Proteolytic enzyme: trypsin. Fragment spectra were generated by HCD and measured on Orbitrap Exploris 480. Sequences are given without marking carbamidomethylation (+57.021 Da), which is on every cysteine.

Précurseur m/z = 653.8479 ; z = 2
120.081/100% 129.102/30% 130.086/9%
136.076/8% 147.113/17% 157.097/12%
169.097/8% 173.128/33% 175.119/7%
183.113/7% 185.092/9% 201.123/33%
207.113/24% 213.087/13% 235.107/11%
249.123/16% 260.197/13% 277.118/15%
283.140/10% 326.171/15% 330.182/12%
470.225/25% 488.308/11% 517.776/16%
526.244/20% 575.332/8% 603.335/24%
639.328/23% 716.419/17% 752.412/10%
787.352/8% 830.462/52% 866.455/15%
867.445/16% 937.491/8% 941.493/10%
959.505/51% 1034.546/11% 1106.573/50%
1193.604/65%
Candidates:
  ISFENLDEVLK	99%
Modified residues: none | Calculated monoisotopic mass: 1305.6816 Da | Mass error: -0.3 ppm | Explained intensity: 71% | Species: Streptomyces albidoflavus | Precursor neutral mass: 1305.681 Da
Assigned peaks: 120.081 imm(F), 129.102 y_1-H2O, 130.086 y_1-NH3, 147.113 y_1, 173.128 a_2, 183.113 b_2-H2O, 201.123 b_2, 207.113 int. SF-CO, 235.107 int. SF, 249.123 int. FE-CO, 260.197 y_2, 277.118 int. FE, 330.182 b_3-H2O, 488.308 y_4, 603.335 y_5, 716.419 y_6, 830.462 y_7, 941.493 y_8-H2O, 959.505 y_8, 1106.573 y_9, 1193.604 y_10
Probable co-eluting peptide: GVDPANLLGM(+15.99)FR (2+), giving 157.097 b_2, 175.119 y_1, 526.244 y_4, 639.328 y_5, 752.412 y_6, 866.455 y_7, 937.491 y_8, 1034.546 y_9